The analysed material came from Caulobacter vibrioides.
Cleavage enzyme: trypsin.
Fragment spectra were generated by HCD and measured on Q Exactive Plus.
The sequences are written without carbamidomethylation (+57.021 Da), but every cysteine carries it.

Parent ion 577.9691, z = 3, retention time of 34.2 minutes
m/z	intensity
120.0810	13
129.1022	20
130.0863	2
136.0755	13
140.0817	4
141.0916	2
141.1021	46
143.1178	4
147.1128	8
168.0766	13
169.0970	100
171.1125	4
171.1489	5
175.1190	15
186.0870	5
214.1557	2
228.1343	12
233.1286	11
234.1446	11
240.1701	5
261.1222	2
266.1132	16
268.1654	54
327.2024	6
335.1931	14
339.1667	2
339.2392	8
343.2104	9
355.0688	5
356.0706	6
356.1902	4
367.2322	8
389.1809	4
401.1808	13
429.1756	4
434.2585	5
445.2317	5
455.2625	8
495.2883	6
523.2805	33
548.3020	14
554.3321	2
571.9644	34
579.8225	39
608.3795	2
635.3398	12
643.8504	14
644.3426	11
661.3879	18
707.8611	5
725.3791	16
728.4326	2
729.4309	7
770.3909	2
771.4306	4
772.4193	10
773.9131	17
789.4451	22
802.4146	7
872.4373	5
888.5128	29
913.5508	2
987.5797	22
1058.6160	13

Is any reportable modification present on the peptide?
No modification to report.

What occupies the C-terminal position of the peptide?
Arginine, symbol R.

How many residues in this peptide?
16 residues in total.

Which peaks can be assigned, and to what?
120.08  imm F
136.08  imm Y
168.08  b2-H2O
175.12  y1
186.09  b2
266.11  b3-NH3
343.21  y3
389.18  internal-PYQ
429.18  b4-NH3
445.23  y8²⁺
523.28  y10²⁺
571.96  p-H2O³⁺
579.82  y11²⁺
635.34  y12-NH3²⁺
643.85  y12²⁺
725.38  y13²⁺
770.39  b15-H2O²⁺
773.91  y14²⁺
802.41  y15²⁺
872.44  y8-NH3

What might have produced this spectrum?
QGPYQLGVFGGREPAR - 99%

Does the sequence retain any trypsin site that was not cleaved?
Yes, 1; the enzyme did not cut after R12.

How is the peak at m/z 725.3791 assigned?
That peak, m/z 725.3791, is y13²⁺: the last 13 residues (YQLGVFGGREPAR), charge 2+.

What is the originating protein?
chorismate mutase (CCNA_02305, A0A0H3C8Q9), residues 94 to 109.